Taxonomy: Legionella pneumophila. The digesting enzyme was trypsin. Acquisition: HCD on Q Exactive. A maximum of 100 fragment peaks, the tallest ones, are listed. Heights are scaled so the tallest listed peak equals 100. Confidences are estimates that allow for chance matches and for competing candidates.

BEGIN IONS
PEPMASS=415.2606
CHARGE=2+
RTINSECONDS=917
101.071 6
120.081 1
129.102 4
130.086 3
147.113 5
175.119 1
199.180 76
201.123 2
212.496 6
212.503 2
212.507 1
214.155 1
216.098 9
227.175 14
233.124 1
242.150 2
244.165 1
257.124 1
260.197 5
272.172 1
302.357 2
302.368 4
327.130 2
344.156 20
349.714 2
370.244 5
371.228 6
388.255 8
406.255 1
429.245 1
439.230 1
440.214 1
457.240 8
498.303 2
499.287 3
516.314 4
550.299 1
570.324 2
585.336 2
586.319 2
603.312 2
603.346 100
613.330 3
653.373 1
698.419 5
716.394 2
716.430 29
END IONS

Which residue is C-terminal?
K (lysine).

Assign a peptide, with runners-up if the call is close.
  LLSQQLK [99%]

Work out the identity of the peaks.
101.071 -> immonium Q; 129.102 -> y1-H2O; 130.086 -> y1-NH3; 147.113 -> y1; 199.180 -> a2; 201.123 -> internal-LS; 214.155 -> internal-QL-CO; 216.098 -> internal-SQ; 227.175 -> b2; 242.150 -> internal-QL; 257.124 -> internal-QQ; 260.197 -> y2; 344.156 -> internal-SQQ; 349.714 -> y6-H2O++; 370.244 -> y3-H2O; 371.228 -> y3-NH3; 388.255 -> y3; 406.255 -> precursor-H2O++; 457.240 -> internal-LSQQ; 498.303 -> y4-H2O; 499.287 -> y4-NH3; 516.314 -> y4; 570.324 -> b5; 585.336 -> y5-H2O; 586.319 -> y5-NH3; 603.346 -> y5; 698.419 -> y6-H2O; 716.430 -> y6

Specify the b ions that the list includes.
b2 and b5.

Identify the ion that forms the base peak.
The annotation at m/z 603.346 is y5, which stands for the last 5 residues (SQQLK), charge 1+.